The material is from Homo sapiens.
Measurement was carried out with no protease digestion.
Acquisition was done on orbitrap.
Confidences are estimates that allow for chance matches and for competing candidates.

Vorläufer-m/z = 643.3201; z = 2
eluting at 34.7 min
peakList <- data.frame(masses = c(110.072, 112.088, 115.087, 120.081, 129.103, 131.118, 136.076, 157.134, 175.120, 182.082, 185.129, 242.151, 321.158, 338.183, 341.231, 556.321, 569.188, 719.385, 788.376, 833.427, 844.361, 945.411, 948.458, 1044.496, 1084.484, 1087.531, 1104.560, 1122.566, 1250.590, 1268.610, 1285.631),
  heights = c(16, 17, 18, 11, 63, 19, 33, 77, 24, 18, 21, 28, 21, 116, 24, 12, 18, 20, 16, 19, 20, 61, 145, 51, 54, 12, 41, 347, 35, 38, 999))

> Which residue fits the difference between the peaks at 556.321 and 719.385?
It works out to 163.064, which fits tyrosine (Y) (residue mass 163.063).

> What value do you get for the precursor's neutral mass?
Mass (neutral) 1284.626 Da, computed as (m/z − 1.00728) × 2.

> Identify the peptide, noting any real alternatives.
#1 AIRTNYNDRY: very strong, 99%

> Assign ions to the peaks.
182.082 = y1, 338.183 = y2, 844.361 = y6, 945.411 = y7, 185.129 = b2, 341.231 = b3, 556.321 = b5, 719.385 = b6, 833.427 = b7, 948.458 = b8, 1104.560 = b9, 321.158 = y2-NH3, 1084.484 = y8-NH3, 1087.531 = b9-NH3, 157.134 = a2, 1285.631 = p, 112.088 = immonium R-NH3, 136.076 = immonium Y

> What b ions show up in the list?
b2, b3, b5, b6, b7, b8 and b9.

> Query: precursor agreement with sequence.
Calculation gives m/z 643.3178, hence an error of +3.5 ppm.

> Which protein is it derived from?
Large ribosomal subunit protein eL8 (RPL7A, P62424), residues 221 to 230.